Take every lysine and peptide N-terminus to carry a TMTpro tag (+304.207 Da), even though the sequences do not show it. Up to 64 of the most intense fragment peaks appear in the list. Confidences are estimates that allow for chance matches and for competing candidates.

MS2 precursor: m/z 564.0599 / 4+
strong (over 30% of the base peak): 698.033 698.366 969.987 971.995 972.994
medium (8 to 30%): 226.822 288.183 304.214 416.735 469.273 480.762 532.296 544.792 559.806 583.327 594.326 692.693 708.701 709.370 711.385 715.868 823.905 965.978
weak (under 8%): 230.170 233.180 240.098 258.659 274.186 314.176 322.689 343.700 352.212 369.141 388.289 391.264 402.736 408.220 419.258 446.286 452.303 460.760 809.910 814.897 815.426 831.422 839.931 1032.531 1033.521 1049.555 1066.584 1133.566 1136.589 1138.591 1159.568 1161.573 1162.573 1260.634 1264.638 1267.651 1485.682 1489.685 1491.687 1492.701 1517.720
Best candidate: NRQEQQVENSEKR
Est. probability: 99%
Close rivals: nothing close
Formula: C80[13C]14H159N27[15N]4O32
Theoretical neutral mass: 2252.2119 Da
Precursor mass error: -0.6 ppm
Bond coverage: 10 of 12
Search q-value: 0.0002
Protein's organism: Bdellovibrio bacteriovorus
Residues the ladder does not order: S10-E11, K12-R13
Identified fragments:
  304.214 y2^2
  469.273 y5^2
  1066.584 y6
  583.327 y7^2
  711.385 y9^2
  839.931 y11^2
  419.258 b1
  288.183 b2^2
  352.212 b3^2
  416.735 b4^2
  480.762 b5^2
  544.792 b6^2
  594.326 b7^2
  715.868 b9^2
  823.905 b11^2
  460.760 y5-17^2
  1049.555 y6-17
  831.422 y11-17^2
  343.700 b3-17^2
  815.426 b4-17
  408.220 b4-17^2
  814.897 b11-18^2
  391.264 a1
  559.806 parent-17^4

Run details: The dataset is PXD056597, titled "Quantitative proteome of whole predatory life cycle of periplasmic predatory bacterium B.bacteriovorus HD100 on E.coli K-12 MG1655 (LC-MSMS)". Source species: Bdellovibrio bacteriovorus HD100. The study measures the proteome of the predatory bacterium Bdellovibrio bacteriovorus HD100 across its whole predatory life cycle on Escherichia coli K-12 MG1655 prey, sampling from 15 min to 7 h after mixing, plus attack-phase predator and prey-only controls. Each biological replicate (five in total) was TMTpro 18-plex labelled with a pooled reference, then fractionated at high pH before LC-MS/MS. Experimental condition: strain: HD100 and K-12 MG1655; material: cell pellet; genotype: wild type; medium: Ca/HEPES buffer. The protease here was trypsin. The mass spectrometer was Orbitrap Fusion Lumos.